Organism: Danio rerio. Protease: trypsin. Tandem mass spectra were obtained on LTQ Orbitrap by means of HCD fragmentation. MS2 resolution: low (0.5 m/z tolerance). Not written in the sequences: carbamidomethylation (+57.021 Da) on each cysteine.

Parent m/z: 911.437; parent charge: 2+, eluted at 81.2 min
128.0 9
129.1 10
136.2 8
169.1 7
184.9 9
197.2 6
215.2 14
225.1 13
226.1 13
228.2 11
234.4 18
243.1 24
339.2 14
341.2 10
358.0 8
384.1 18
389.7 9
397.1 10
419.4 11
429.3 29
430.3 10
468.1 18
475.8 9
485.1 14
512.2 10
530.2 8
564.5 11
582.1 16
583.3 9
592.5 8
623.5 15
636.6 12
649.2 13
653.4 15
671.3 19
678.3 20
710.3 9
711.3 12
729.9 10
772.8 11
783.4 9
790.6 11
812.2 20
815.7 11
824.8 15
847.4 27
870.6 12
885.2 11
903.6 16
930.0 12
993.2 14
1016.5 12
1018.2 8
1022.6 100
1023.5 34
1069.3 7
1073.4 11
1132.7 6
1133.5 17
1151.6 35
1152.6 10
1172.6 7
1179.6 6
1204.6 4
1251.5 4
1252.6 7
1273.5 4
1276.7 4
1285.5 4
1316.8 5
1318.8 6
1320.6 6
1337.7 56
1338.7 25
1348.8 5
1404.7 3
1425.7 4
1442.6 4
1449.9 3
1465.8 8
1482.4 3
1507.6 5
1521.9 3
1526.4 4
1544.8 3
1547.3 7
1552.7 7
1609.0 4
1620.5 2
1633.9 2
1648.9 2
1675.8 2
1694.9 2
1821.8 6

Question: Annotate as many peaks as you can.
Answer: 234.4 -> y2, 419.4 -> y4, 582.1 -> y5, 711.3 -> y6, 812.2 -> y7, 1022.6 -> y9, 1151.6 -> y10, 1337.7 -> y11, 1465.8 -> y12, 790.6 -> y13++, 243.1 -> b2, 485.1 -> b4, 671.3 -> b5, 129.1 -> y1-H2O, 1133.5 -> y10-H2O, 1320.6 -> y11-NH3, 225.1 -> b2-H2O, 339.2 -> b3-H2O, 468.1 -> b4-NH3, 653.4 -> b5-H2O, 783.4 -> b6-NH3, 1442.6 -> b12-H2O, 215.2 -> a2, 136.2 -> Y immonium, 1023.5 -> y9 M+1, 1152.6 -> y10 M+1, 1338.7 -> y11 M+1

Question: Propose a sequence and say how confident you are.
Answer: ELNQWEPLTEYGQSK
Confidence: almost certain

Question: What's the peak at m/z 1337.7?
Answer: m/z 1337.7, ion y11, the last 11 residues (WEPLTEYGQSK), charge 1+.